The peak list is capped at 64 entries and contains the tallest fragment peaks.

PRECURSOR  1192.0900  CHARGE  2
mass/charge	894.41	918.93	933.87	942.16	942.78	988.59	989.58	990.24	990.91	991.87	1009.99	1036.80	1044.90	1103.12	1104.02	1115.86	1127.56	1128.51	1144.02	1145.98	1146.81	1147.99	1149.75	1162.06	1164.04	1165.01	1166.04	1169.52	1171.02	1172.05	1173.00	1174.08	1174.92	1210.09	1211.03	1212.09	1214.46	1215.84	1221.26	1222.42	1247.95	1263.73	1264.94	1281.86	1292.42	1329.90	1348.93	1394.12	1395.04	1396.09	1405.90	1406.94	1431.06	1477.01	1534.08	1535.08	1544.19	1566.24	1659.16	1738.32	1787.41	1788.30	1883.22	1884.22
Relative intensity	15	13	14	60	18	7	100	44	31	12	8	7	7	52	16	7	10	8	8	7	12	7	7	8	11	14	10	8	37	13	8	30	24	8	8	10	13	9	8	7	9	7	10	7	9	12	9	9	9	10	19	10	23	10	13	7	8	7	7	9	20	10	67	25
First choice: QWSVPQNLTNLNSYMEALFK
Confidence in the match: fairly confident, 90%
Matched intensity: 25%; Bonds covered: 7 of 19; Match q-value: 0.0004; Precursor neutral mass: 2382.165 Da; Order not shown by the fragments: Q1-V4, P5-N7, S13-K20
Ions assigned: 942.16 (y16++), 988.59 (y8), 1036.80 (b9-H2O), 1215.84 (y10), 1263.73 (b11-H2O), 1264.94 (b11-NH3), 1281.86 (b11), 1329.90 (y11), 1396.09 (b12), 1431.06 (y12), 1544.19 (y13), 1883.22 (y16), 1884.22 (y16 iso1)

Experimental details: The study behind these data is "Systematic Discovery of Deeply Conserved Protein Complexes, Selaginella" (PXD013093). Sample: Selaginella moellendorffii. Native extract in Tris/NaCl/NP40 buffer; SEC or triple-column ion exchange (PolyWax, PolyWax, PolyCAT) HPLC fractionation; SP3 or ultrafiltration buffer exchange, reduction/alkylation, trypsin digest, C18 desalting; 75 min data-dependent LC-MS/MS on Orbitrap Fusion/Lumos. Recorded for this sample: run type: fraction series; material: green tissue; extract: native protein extract, size exclusion chromatography; fraction: SEC fraction 26. The peptides result from digestion with trypsin. The data come from Orbitrap Fusion Lumos. Fragment tolerance: 0.5 m/z.